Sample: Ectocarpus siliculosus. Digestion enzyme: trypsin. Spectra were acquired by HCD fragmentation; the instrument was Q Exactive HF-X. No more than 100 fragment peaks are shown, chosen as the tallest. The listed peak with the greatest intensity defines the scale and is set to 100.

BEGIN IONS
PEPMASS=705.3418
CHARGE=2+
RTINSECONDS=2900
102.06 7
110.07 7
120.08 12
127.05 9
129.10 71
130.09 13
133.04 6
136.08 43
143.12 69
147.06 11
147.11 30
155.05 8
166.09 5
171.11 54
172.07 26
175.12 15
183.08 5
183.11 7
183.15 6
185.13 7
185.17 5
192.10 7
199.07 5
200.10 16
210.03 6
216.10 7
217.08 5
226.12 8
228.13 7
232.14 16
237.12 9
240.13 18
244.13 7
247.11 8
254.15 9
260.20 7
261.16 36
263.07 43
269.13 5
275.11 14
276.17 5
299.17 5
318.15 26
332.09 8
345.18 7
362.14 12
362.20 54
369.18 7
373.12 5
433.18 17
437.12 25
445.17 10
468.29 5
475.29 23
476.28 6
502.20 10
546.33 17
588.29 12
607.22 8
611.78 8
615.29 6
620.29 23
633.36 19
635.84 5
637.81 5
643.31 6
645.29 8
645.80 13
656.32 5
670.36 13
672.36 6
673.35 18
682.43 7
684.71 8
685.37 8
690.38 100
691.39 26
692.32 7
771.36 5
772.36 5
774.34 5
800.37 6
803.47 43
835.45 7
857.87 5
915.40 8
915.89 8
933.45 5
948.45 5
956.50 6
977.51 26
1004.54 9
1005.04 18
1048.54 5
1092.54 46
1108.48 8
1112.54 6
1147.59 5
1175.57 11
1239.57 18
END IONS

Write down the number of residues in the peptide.
13 amino acid residues.

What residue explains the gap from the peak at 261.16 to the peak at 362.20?
The gap is 101.04, which matches threonine (T), residue mass 101.05.

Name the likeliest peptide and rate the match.
AVM(+15.99)DC(+71.04)LGSALTNK 0.90

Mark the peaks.
y(7) at 690.38; y(1)-H2O at 129.10; a(2) at 143.12; b(2) at 171.11; y(3) at 362.20; y(10) at 1092.54; int(M(+15.99)D) at 263.07; y(8) at 803.47; y(2) at 261.16; y(1) at 147.11; y(9) at 977.51; b(3) at 318.15; int(M(+15.99)DC(+71.04)) at 437.12; y(11)++ at 620.29; y(4) at 475.29; y(6) at 633.36; y(11) at 1239.57; y(7)-NH3 at 673.35; b(4) at 433.18; y(5) at 546.33; y(1)-NH3 at 130.09; y(11)-CH4SO++ at 588.29; int(VM(+15.99)D) at 362.14; y(11)-CH4SO at 1175.57; b(3)-CH4SO at 254.15; b(5) at 607.22; y(11)-NH3++ at 611.78; int(VM(+15.99)) at 247.11; y(2)-NH3 at 244.13; int(AL) at 185.13; int(TN) at 216.10; y(3)-NH3 at 345.18; y(7)-H2O at 672.36; b(8)-CH4SO at 800.37

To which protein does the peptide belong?
Serine hydroxymethyltransferase (SHMT2, D8LFD6), residues 50 to 62.